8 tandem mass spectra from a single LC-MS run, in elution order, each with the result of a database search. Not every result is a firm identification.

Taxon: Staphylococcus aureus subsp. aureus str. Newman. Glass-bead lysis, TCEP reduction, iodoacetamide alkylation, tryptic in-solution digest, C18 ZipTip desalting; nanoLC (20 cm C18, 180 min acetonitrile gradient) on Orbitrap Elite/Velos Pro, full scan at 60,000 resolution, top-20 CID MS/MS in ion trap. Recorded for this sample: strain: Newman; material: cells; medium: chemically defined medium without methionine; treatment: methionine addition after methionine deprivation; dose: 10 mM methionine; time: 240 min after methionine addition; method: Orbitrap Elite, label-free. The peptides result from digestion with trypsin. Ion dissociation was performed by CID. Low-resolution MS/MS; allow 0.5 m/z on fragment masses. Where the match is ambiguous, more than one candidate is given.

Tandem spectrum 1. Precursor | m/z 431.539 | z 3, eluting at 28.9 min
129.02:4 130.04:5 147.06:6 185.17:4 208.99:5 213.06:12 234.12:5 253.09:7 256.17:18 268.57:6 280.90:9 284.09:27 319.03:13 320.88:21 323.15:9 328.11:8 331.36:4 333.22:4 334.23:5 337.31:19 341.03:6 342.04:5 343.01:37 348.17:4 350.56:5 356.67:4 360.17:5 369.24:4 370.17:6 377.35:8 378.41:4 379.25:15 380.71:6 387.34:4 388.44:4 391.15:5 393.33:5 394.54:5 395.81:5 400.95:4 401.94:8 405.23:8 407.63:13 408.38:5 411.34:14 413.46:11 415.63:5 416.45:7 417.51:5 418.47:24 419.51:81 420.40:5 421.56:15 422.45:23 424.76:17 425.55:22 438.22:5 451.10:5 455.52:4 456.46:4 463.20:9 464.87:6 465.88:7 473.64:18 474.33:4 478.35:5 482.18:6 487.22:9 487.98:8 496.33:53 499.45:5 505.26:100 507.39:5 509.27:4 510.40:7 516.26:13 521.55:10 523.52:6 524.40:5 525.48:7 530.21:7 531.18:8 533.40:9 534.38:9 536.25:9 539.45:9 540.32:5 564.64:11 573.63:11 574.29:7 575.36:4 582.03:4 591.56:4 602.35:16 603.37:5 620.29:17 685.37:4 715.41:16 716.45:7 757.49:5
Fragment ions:
505.26	y9^2
496.33	y9-H2O^2
284.09	b2
418.47	y4
337.31	b5^2 or y9^3
256.17	a2
473.64	b8^2
620.29	y6
379.25	y7^2
533.40	y5
536.25	b4
757.49	y7
234.12	y2
Candidate sequences:
#1 [Delta:H(2)C(2)]-AWHDHSDAISK (85%)
Intensity explained: 30%
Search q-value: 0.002
Observed mass: 1291.595 Da

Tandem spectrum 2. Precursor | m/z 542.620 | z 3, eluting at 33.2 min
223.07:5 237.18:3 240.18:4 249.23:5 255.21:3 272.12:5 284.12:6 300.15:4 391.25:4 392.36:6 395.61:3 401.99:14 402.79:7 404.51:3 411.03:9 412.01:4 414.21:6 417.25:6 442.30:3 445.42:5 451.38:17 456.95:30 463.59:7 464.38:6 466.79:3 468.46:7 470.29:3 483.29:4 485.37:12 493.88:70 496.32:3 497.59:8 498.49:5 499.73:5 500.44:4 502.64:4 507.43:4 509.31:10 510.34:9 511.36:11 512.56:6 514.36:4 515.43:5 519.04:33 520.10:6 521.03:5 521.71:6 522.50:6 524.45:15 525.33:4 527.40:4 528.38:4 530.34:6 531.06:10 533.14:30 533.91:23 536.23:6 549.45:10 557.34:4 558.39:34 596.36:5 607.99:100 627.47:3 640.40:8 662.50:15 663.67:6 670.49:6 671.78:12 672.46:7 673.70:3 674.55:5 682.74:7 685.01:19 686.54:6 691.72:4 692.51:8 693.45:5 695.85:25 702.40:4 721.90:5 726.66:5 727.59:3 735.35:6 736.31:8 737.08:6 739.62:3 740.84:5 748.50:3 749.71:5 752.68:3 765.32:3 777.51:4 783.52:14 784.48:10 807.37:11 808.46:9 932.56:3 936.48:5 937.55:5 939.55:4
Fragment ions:
607.99	y10^2
493.88	y8^2
558.39	y9^2
671.78	y11^2
511.36	b5
549.45	y9-H2O^2
736.31	y12^2
640.40	b6
284.12	b3
939.55	b9
Candidate sequences:
#1 [Delta:H(2)C(2)]-AGEKVEPAMIENRR (80%)
Observed mass: 1624.838 Da

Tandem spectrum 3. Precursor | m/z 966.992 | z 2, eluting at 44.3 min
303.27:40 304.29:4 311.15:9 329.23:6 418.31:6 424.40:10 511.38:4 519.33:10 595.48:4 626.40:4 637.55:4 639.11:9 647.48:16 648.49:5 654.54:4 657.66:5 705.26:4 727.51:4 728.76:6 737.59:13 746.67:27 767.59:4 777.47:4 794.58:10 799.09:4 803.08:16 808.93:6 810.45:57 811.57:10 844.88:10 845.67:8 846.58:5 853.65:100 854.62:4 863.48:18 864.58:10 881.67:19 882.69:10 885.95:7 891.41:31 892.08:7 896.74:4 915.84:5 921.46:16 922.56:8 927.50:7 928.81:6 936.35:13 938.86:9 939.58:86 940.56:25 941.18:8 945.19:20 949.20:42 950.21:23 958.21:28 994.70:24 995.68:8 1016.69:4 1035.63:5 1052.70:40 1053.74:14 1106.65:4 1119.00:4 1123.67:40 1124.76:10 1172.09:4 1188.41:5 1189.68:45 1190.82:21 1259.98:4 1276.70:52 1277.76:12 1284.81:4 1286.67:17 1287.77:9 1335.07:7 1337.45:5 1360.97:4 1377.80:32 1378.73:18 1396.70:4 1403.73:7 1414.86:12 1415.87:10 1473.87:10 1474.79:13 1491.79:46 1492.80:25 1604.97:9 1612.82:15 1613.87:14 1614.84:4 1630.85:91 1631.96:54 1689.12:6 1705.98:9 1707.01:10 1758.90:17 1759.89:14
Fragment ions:
853.65	y14^2
1630.85	b14
939.58	y7
810.45	y6
1631.96	b14+i
1276.70	y10
1491.79	y12
1189.68	y9
1052.70	y8
1123.67	b10
303.27	y2
1377.80	y11
958.21	p-H2O^2
746.67	y12^2
1492.80	y12+i
940.56	y7+i
994.70	b9
1190.82	y9+i
881.67	b8
1378.73	y11+i
863.48	b8-H2O
1758.90	b15
1286.67	b11
803.08	y13^2
921.46	y7-H2O
647.48	y5
1612.82	b14-H2O
1759.89	b15+i
1053.74	y8+i
1474.79	y12-NH3
737.59	y12-H2O^2
1414.86	b12
1277.76	y10+i
1707.01	y14+i
1473.87	y12-H2O
519.33	y4
811.57	y6+i
864.58	b8-H2O+i
1124.76	b10+i
1415.87	b12+i
882.69	b8+i
424.40	b4-H2O
1604.97	y13
1705.98	y14
311.15	b3-H2O
1287.77	b11+i
639.11	y10^2
995.68	b9+i
329.23	b3
418.31	y3
648.49	y5+i
1035.63	y8-NH3
727.51	b7-NH3
1396.70	b12-H2O
1106.65	b10-NH3
595.48	y9^2
Candidate sequences:
#1 [Carbamidomethyl]-GITINTSHIEYQTDKR (65%)
Observed mass: 1931.969 Da

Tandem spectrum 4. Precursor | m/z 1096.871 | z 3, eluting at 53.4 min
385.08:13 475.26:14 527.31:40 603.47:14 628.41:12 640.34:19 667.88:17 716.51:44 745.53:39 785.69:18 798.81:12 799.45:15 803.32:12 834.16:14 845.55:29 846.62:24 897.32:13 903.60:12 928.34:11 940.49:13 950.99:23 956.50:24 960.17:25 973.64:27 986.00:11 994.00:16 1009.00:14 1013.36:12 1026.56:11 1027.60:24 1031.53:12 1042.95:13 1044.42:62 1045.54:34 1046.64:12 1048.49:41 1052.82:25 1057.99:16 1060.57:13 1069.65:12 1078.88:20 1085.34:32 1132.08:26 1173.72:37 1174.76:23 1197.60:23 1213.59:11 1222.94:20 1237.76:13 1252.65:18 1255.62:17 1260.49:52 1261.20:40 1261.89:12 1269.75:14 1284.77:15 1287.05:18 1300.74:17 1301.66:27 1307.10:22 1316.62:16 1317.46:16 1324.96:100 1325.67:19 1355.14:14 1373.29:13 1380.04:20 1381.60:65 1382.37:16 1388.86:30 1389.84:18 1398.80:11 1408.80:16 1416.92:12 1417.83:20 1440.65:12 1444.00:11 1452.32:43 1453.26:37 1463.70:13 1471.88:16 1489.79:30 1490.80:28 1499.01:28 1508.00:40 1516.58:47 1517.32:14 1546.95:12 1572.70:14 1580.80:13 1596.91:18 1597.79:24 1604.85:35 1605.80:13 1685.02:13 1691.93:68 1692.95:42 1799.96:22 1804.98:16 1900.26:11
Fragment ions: none
Candidate sequences: none found
Observed mass: 3287.591 Da

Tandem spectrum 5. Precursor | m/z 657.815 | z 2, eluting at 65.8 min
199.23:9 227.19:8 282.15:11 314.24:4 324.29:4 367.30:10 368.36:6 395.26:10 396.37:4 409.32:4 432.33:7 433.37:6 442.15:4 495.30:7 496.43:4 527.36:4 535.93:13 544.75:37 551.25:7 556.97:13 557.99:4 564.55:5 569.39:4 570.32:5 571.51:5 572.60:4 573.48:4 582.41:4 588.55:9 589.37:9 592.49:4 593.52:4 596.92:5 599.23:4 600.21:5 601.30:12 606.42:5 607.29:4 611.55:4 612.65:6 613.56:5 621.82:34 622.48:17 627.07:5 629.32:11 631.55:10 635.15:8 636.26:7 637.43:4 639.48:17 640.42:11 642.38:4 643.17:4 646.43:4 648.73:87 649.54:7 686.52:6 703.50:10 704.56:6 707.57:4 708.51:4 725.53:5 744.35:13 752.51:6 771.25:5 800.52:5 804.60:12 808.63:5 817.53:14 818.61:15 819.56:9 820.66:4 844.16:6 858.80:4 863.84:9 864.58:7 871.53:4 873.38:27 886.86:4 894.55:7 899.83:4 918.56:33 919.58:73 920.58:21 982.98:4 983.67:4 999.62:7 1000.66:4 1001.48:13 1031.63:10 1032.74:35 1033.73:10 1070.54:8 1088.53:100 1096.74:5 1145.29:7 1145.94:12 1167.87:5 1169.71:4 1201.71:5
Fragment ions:
1088.53	y8
648.73	p-H2O^2
544.75	y8^2
873.38	y6
1001.48	y7
535.93	y8-H2O^2
744.35	y5
601.30	y9^2
629.32	y4
199.23	a2
227.19	b2
1070.54	y8-H2O
314.24	b3
Candidate sequences:
#1 ILSQEDYFD[Carbamidomethyl]K (35%)
#2 ILSQED[Carbamidomethyl]YFDK (25%)
#3 ILSQEDYFDK[Carbamidomethyl] (10%)
Observed mass: 1313.615 Da

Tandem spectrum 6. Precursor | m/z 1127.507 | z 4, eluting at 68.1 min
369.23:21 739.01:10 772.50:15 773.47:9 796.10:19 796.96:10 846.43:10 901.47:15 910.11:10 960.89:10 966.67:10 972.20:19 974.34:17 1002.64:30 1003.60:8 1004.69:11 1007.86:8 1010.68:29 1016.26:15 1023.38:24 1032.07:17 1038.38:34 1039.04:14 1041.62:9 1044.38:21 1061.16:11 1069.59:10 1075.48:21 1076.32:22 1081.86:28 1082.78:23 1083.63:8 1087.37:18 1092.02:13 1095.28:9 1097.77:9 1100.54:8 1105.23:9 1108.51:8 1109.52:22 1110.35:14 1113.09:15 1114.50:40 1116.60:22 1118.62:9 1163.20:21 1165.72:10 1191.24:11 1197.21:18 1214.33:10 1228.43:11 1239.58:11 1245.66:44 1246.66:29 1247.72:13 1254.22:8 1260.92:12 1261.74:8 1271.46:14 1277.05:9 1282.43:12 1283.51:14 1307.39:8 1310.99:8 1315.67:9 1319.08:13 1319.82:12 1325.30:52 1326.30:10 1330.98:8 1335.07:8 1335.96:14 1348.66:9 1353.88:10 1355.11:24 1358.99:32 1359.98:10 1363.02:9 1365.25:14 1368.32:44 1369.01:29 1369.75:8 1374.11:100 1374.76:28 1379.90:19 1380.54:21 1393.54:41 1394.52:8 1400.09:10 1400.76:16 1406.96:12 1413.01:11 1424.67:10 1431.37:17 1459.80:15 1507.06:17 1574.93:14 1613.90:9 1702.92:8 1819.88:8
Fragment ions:
1245.66	y10
1358.99	y11
1002.64	y8
1246.66	y10+i
1116.60	y9
1109.52	b10-NH3
369.23	y3
1507.06	y25^2
901.47	y7
772.50	y6
1459.80	y12
1271.46	y21^2
1574.93	y13
1110.35	b10-NH3+i
1359.98	y11+i
1400.09	y23^2
966.67	y24^3
1041.62	y17^2
773.47	y6+i
1108.51	b10-H2O
1254.22	y31^3
1335.07	y22^2
1003.60	y8+i
1819.88	b16-NH3
1702.92	y14
Candidate sequences:
#1 QSIDTNSHQDHTEDVEKDQSELEHQDTIENTEQQFPPR with an M+2 precursor (70%)
#2 QSIDTNSHQDHTEDVEKDQ[Deamidated]SELEHQDTIENTEQQFPPR with an M+1 precursor (10%)
#3 QSIDTN[Deamidated]SHQDHTEDVEKDQSELEHQDTIENTEQQFPPR with an M+1 precursor (5%)
Observed mass: 4505.999 Da (M+2 peak)

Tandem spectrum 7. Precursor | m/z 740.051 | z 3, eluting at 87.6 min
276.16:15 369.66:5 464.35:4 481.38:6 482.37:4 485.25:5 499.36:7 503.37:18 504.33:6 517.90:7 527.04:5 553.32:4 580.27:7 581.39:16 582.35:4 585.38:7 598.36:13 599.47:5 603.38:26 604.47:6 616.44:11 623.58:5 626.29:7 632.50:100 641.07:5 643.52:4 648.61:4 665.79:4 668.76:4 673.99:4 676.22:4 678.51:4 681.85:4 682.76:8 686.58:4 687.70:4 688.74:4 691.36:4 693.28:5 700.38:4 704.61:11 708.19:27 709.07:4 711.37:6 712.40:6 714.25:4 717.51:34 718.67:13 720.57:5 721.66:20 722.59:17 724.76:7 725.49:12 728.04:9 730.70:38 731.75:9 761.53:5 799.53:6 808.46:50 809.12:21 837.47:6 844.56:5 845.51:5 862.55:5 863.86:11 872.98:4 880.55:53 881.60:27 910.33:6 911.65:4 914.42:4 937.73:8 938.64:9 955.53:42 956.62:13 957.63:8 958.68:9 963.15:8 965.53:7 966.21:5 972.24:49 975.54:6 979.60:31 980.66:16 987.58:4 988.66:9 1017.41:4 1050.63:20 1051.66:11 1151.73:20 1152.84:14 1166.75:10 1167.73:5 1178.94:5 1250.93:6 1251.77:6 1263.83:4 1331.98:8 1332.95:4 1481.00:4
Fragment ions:
632.50	y11^2
808.46	y15^2
972.24	b18^2
955.53	b9
603.38	b5
276.16	y2
956.62	b9+i
1166.75	y10
938.64	y8
963.15	b18-H2O^2
585.38	b5-H2O
965.53	y18^2
711.37	y13^2
604.47	b5+i
1167.73	y10+i
700.38	b6
691.36	b13^2
872.98	y16^2
Candidate sequences:
#1 [Delta:H(2)C(2)]-VYGKEPPGTPPMTVPHLDTR (70%)
Observed mass: 2217.131 Da

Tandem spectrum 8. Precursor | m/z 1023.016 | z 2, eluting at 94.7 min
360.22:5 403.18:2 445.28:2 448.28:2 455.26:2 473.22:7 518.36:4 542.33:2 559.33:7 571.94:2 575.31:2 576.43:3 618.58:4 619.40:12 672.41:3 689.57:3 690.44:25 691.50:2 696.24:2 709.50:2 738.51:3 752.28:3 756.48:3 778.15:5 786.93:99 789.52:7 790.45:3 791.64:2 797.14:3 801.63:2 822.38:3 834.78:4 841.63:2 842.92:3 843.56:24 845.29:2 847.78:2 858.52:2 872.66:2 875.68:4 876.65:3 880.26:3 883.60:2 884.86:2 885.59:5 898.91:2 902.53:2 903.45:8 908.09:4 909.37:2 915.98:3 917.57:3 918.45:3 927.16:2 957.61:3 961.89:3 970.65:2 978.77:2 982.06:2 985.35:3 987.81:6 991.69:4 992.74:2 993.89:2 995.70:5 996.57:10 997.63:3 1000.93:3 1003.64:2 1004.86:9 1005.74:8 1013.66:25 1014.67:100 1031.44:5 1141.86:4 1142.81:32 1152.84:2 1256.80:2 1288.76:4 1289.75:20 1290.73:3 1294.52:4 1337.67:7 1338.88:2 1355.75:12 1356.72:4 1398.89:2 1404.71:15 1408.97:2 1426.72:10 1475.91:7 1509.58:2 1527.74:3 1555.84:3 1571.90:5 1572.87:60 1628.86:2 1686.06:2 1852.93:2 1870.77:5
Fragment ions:
1014.67	y9
786.93	y14^2
1572.87	y14
1142.81	y10
690.44	y6
843.56	y15^2
1289.75	y11
1404.71	y12
1355.75	b12
619.40	y5
996.57	y9-H2O
1426.72	b13
903.45	b8
473.22	b4
1337.67	b12-H2O
789.52	y7
1475.91	y13
885.59	b8-H2O
1031.44	b9
360.22	b3
908.09	y16^2
1356.72	b12+i
518.36	y4
756.48	b7
1527.74	b14
917.57	y8
1555.84	y14-NH3
790.45	y7+i
1290.73	y11+i
672.41	y6-H2O
542.33	a5
1628.86	b15
1852.93	b17-H2O
1686.06	y15
455.26	b4-H2O
691.50	y6+i
Candidate sequences:
#1 TEELPADFQPQVATTQ[Deamidated]LR (95%)
Intensity explained: 71%
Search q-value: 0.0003
Observed mass: 2044.017 Da